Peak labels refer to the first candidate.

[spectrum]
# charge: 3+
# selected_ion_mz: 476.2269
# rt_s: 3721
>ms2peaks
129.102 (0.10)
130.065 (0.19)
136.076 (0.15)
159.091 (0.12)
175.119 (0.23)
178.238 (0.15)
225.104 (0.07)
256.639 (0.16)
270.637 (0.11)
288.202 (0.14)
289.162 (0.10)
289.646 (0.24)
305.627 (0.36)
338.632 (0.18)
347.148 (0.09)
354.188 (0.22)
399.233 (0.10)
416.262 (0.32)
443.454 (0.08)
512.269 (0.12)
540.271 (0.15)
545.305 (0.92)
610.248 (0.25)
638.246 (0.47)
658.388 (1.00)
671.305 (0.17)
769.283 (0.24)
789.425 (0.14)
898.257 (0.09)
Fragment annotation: 175.119 [y1 +R] | 288.202 [y2 +L] | 416.262 [y3 +Q] | 545.305 [y4 +E] | 658.388 [y5 +L] | 789.425 [y6 +M] | 638.246 [b4] | 769.283 [b5 +M] | 399.233 [y3-NH3] | 354.188 [b3-H3PO4] | 540.271 [b4-H3PO4] | 270.637 [b4-H3PO4^2+] | 671.305 [b5-H3PO4] | 610.248 [a4] | 159.091 [W immonium]
Putative peptide: RS[Phospho]QWMLEQLR (confidence 99%)
Modified residues: phosphorylation on S2; Calculated mass: 1425.6588 Da; Error: +0.0 ppm; Matched intensity: 69%; Backbone bonds with an ion: 6 of 9; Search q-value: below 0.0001; Source protein: Syntaxin-binding protein 6 (Stxbp6, Q8R3T5); Position in protein: 77-86

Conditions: The biological source of the sample is Mus musculus. The sample: strain: C57; material: sensorimotor cortex homogenate; treatment: alpha-synuclein preformed fibrils; time: 3 months post-injection; extract: phosphopeptide enrichment (PolyMAC). For digestion, trypsin was used. Fragment spectra were generated by HCD and measured on Orbitrap Fusion Lumos.